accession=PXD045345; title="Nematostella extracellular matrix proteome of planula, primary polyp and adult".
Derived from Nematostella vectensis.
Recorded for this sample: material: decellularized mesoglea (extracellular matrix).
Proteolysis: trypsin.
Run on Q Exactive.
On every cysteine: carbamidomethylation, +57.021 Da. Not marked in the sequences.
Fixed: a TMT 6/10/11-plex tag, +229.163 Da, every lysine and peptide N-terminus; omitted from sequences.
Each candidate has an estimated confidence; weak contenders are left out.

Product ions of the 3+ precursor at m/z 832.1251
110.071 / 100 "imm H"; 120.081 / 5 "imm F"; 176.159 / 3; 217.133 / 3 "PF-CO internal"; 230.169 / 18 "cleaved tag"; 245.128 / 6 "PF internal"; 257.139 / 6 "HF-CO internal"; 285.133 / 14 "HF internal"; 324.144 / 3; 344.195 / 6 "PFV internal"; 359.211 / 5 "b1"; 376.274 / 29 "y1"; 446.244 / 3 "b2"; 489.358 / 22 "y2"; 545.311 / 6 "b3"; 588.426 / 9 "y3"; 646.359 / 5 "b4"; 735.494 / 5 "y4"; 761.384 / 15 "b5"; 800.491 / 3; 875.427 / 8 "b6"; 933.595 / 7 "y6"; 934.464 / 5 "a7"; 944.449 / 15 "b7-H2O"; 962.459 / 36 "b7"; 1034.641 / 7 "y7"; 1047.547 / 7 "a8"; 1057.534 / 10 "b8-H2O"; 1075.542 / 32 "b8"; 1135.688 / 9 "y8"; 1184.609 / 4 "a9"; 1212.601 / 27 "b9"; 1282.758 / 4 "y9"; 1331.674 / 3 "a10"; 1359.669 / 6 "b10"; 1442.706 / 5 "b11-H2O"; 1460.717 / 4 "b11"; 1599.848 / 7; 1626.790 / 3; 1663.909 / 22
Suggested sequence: ESVTDNSIHFTTTPFVIK (0.99)
Formula: C108[13C]8H182N24[15N]2O34 | Bonds covered: 16 of 17 | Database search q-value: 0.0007 | Protein's organism: Nematostella vectensis | Order not shown by the fragments: T13-P14